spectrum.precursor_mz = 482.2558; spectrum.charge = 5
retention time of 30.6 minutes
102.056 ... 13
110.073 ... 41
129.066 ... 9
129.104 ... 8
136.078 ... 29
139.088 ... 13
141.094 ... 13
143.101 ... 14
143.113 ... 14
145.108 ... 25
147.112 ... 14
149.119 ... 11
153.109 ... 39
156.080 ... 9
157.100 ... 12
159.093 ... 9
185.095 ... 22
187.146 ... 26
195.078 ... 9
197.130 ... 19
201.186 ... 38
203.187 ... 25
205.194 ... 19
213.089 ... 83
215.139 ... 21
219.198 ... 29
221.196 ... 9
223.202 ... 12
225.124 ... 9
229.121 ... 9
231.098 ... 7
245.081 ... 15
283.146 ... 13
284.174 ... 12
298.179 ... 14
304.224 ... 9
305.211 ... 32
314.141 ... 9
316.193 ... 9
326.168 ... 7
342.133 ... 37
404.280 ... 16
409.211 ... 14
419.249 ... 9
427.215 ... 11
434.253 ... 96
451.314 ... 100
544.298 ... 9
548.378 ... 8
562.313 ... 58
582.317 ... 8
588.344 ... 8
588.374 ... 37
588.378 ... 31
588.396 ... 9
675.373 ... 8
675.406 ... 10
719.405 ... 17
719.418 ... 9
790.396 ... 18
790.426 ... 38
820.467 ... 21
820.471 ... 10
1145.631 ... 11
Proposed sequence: (itraq8)-EQLDPDELETITMHK(itraq8)
How sure: 99%
Modified residues: an iTRAQ 8-plex tag on the N-terminus and an iTRAQ 8-plex tag on K15 | Precursor error: -5.6 ppm | Backbone bonds with an ion: 9 of 14 | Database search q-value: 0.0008 | From protein: UDP-glucose glycoprotein glucosyltransferase 1 (UGGT1, A0ABI7YAP5) | Residues: 644-658 | Stretches of unproven order: P5-L8, E9-I11
Matched peaks:
y1	451.314
y2	588.378
y3	719.418
y4	820.467
y7++	582.317
b1	434.253
b2	562.313
b3	675.406
b4	790.426
y7-H2O	1145.631
b2-H2O	544.298
int. LDP	326.168
int. PDE	342.133
imm(E)	102.056
imm(H)	110.073
cleaved tag	305.211

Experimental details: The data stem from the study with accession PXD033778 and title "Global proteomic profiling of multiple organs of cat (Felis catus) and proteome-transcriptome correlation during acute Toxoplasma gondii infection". Taxon: Felis catus. Experimental condition: time: 7 days post-infection. The protein sample was treated with trypsin for digestion. The measurements were made on TripleTOF 5600.